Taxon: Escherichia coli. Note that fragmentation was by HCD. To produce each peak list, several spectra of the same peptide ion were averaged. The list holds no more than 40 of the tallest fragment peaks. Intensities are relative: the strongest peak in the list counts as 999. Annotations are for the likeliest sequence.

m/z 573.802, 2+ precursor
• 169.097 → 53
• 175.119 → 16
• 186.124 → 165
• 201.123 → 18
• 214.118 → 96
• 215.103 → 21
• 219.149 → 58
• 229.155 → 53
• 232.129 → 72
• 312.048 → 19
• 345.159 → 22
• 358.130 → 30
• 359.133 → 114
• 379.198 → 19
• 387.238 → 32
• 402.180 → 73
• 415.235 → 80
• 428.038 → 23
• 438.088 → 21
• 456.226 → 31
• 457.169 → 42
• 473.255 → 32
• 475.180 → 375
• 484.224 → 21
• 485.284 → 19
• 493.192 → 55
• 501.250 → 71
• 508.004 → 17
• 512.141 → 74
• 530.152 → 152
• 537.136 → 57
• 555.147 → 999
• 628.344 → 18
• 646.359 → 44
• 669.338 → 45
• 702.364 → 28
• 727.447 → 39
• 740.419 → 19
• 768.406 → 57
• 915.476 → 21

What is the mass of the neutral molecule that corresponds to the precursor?
1145.589 Da. Working: subtract the proton mass 1.00728 from the m/z, then multiply by 2.

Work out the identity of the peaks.
232.129 is y2 +VN | 379.198 is y3 +F | 646.359 is y6 +PAV | 214.118 is b2 +NV | 345.159 is b3 +M | 402.180 is b4 +G | 501.250 is b5 +V | 669.338 is b7 +PA | 768.406 is b8 +V | 915.476 is b9 +F | 215.103 is y2-NH3 | 484.224 is b5-NH3 | 186.124 is a2 | 473.255 is a5 | 740.419 is a8 | 415.235 is int. PAVF

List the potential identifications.
NVMGVPAVFVN
Confidence: 99%

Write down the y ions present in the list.
y2, y3 and y6.

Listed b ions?
b2, b3, b4, b5, b7, b8 and b9.

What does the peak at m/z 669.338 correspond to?
What appears at m/z 669.338 is b7, namely the first 7 residues (NVMGVPA), charge 1+.